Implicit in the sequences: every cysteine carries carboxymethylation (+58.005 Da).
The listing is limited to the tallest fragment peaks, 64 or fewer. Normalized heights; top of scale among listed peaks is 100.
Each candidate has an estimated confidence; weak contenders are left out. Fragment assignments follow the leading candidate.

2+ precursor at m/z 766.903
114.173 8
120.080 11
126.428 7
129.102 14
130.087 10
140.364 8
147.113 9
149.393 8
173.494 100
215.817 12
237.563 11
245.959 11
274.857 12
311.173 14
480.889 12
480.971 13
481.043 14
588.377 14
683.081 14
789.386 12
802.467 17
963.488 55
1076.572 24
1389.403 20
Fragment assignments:
* 147.113 = y(1)
* 588.377 = y(5)
* 802.467 = y(7)
* 963.488 = y(8)
* 1076.572 = y(9)
* 129.102 = y(1)-H2O
* 130.087 = y(1)-NH3
* 311.173 = b(3)-H2O
Assignment: LSQQLCDVTLQVK (90%)
Mods: only the fixed ones
Calculated mass: 1531.7916 Da
Bonds covered: 5 of 12
Organism: Homo sapiens

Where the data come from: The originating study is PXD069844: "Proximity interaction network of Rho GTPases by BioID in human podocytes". Sampled organism(s): Homo sapiens. Conditions of this sample: material: immortalized podocytes, streptavidin pulldown. Digestion enzyme: trypsin. MS instrument: Orbitrap Fusion.